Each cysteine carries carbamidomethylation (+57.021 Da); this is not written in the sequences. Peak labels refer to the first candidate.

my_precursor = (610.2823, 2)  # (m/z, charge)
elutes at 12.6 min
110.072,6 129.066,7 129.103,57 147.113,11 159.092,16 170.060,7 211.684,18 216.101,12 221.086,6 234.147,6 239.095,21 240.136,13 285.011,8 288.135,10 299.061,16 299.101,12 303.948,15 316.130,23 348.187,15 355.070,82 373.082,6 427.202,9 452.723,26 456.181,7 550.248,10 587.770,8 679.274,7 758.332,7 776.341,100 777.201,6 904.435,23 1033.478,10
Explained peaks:
y8	776.341
y1-H2O	129.103
y9(2+)	452.723
y9	904.435
b2	316.130
imm W	159.092
y4	348.187
y1	147.113
y6	550.248
y10	1033.478
a2	288.135
b3-NH3	427.202
y8-H2O	758.332
y2	234.147
Leading candidate: WEKPESDGGSK, probability 99%
Chemical formula: C52H78N14O20
Error: -1.3 ppm
Share of listed intensity explained: 55%
Protein: Titin (Ttn, A2ASS6)
Organism: Mus musculus
Stretches of unproven order: P4-E5, S6-D7

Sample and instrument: In terms of species, the sample is from Mus musculus. Cleaved with trypsin. Note that the data were acquired on Q Exactive HF with HCD fragmentation.